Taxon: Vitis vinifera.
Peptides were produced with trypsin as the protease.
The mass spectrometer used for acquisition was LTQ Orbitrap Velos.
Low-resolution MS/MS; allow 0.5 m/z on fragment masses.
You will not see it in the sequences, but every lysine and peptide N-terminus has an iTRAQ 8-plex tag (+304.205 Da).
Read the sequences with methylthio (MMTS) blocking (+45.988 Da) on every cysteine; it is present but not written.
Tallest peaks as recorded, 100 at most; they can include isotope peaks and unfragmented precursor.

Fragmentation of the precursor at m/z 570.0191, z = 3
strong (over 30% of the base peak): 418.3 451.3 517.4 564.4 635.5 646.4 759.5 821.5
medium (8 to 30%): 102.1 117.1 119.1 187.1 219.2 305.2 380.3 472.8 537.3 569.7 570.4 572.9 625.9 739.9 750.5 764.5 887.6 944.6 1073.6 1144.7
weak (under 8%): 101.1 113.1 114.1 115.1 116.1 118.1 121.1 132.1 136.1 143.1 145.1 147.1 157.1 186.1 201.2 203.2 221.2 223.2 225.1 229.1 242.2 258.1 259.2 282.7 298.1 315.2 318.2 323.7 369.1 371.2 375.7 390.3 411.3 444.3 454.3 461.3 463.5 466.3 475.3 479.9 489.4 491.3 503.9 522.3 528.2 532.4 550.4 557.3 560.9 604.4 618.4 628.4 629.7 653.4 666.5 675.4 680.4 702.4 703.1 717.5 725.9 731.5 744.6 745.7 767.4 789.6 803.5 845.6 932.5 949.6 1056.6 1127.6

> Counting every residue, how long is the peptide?
It has 10 residues.

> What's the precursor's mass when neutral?
(m/z − 1.00728) × 3 = 1707.035 Da.

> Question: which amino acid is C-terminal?
The residue is lysine (K).

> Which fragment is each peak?
b4(2+) (380.3), a1 (390.3), b1 (418.3), b5(2+) (444.3), y1 (451.3), b6(2+) (472.8), a2 (489.4), b2 (517.4), b7(2+) (537.3), y2 (564.4), b8(2+) (572.9), b3-H2O (628.4), y3 (635.5), b3 (646.4), b4 (759.5), y4 (764.5), y5 (821.5), b5 (887.6), b6 (944.6), y6 (949.6), b7 (1073.6), b8 (1144.7)

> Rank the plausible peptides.
1) IVELQGEALK: 99%

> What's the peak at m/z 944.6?
m/z 944.6 corresponds to b6, i.e. the first 6 residues (IVELQG), charge 1+.

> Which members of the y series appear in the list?
y1, y2, y3, y4, y5 and y6.